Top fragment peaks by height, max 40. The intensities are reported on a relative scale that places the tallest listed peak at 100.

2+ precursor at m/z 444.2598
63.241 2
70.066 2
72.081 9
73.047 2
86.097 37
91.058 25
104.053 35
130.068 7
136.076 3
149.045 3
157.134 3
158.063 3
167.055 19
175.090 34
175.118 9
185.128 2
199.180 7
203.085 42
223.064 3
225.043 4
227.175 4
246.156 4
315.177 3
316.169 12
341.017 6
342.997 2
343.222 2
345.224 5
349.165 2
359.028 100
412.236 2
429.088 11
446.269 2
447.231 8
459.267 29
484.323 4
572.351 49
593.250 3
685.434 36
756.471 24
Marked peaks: y1 +R 175.118; y2 +A 246.156; y3 +V 345.224; y4 +N 459.267; y5 +L 572.351; y6 +I 685.434; y6^2+ 343.222; y7 +A 756.471; b2 +MA 203.085; b3 +I 316.169; a2 175.090; internal-AI-28 157.134; internal-AI 185.128; internal-IL-28 199.180; internal-IL 227.175; imm(V) 72.081; imm(L/I) 86.097; imm(M) 104.053
Best hit: MAILNVAR (very high)
PTMs: none
Elemental formula: C38H70N12O10S
Calculated monoisotopic mass: 886.5059 Da
Precursor mass error: -0.9 ppm
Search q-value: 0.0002
From protein: Glycogen phosphorylase (glgP, P73511)
Organism: Synechocystis sp.

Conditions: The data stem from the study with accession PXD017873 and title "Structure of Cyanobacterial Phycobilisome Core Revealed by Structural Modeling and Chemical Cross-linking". Species sampled: Synechocystis sp. PCC 6803 substr. GT-S. The sample: treatment: BS3 chemical cross-linking. Proteolysis: trypsin. Analysis was carried out on Q Exactive HF.